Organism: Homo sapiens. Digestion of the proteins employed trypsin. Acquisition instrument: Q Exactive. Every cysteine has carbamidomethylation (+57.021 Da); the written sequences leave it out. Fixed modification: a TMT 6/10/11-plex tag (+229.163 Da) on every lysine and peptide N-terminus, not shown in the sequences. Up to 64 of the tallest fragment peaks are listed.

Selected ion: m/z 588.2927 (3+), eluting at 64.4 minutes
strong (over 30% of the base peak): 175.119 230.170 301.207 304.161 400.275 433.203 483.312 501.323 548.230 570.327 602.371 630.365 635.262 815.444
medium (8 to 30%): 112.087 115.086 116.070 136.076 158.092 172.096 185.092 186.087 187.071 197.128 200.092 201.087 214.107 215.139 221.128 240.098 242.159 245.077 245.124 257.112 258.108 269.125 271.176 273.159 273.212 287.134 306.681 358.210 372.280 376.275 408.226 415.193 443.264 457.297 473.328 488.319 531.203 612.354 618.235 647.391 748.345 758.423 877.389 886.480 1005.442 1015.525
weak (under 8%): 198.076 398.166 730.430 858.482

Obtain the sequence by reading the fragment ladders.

A precursor at m/z 588.2927 with charge 3+ means a neutral mass of 1761.856 Da.

y ladder (C-terminus first), start = water + proton (19.018):
y1 175.119: +156.101 = R
y2 304.161: +129.042 = E
y3 433.203: +129.042 = E
y4 548.230: +115.027 = a gap consistent with D
y5 635.262: +87.032 = S
y6 748.345: +113.083 = L/I
y7 877.389: +129.044 = E
y 1005.442: +128.053 = a gap that may be Q, or A + G (this step gives no order)
Difference between MH+ and the last y ion: 757.42 = a stretch that the mass alone does not identify

The b-ion series, read from the N-terminus, with a start of 1.007 (one proton):
b1 301.207: +300.200 = A with the terminal +229.16
b2 400.275: +99.068 = V
b3 501.323: +101.048 = T
b4 630.365: +129.042 = E
b5 758.423: +128.058 = Q
b6 815.444: +57.021 = G
b7 886.480: +71.036 = A
b8 1015.525: +129.045 = E

Partial sequence: AVTEQGAELS[gap 115.027]EER. L = Leu or Ile.

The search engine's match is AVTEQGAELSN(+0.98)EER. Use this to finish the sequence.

N(+0.98) weighs 115.027, for the gap of 115.027.
The whole peptide comes to 1761.858 Da, against 1761.856 measured.

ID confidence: 0.99
Annotated peaks: 112.087 = imm(R-NH3) | 158.092 = y1-NH3 | 175.119 = y1 | 186.087 = internal QG | 201.087 = internal AE | 230.170 = tag ion | 240.098 = internal EQ-H2O | 245.077 = internal N(+0.98)E | 258.108 = internal EQ | 273.212 = a1 | 287.134 = y2-NH3 | 301.207 = b1 | 304.161 = y2 | 372.280 = a2 | 400.275 = b2 | 415.193 = y3-H2O | 433.203 = y3 | 473.328 = a3 | 483.312 = b3-H2O | 501.323 = b3 | 531.203 = y4-NH3 | 548.230 = y4 | 602.371 = a4 | 612.354 = b4-H2O | 618.235 = y5-NH3 | 630.365 = b4 | 635.262 = y5 | 730.430 = a5 | 748.345 = y6 | 758.423 = b5 | 815.444 = b6 | 858.482 = a7 | 877.389 = y7 | 886.480 = b7 | 1005.442 = y9 | 1015.525 = b8